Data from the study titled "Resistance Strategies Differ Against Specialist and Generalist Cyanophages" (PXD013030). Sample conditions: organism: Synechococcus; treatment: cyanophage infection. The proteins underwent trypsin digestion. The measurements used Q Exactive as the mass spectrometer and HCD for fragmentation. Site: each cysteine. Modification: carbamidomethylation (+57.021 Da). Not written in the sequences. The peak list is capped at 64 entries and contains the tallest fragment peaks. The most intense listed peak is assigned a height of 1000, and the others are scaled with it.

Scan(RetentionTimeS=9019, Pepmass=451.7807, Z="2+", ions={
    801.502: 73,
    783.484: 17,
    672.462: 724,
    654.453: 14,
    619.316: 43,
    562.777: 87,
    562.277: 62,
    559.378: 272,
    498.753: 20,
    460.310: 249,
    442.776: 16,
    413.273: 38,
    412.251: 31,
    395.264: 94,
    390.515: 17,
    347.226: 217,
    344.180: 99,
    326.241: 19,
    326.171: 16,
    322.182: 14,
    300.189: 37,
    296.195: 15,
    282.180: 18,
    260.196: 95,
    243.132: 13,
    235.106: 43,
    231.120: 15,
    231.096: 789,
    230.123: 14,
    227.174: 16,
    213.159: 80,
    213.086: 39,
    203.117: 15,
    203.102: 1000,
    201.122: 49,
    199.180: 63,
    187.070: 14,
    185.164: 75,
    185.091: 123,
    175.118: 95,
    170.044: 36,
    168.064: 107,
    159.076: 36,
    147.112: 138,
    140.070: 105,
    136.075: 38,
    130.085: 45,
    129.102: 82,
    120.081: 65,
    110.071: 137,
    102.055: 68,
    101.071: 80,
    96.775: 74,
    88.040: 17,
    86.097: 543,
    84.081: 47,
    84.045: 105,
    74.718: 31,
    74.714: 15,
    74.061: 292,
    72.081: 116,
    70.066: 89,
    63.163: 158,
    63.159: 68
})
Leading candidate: TELVLSLK
Reliability: 0.99
Other candidates: n/a
PTMs: none; Calculated monoisotopic mass: 901.5484 Da; Precursor error: -1.8 ppm; Explained intensity: 74%; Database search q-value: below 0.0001
Peaks accounted for: 203.10 (a2) | 231.10 (b2) | 672.46 (y6) | 86.10 (imm. L/I) | 74.06 (a1) | 559.38 (y5) | 460.31 (y4) | 347.23 (y3) | 147.11 (y1) | 72.08 (imm. V) | 84.05 (imm. E-18) | 344.18 (b3) | 260.20 (y2) | 129.10 (y1-18) | 213.16 (internal-LV) | 185.16 (internal-LV-28) | 801.50 (y7) | 102.06 (imm. E) | 201.12 (internal-LS) | 84.08 (imm. K-17) | 130.09 (y1-17) | 213.09 (b2-18) | 413.27 (internal-LVLS) | 300.19 (internal-VLS) | 326.24 (internal-LVL) | 282.18 (internal-VLS-18) | 442.78 (parent-18(2+)) | 326.17 (b3-18) | 654.45 (y6-18) | 243.13 (internal-EL)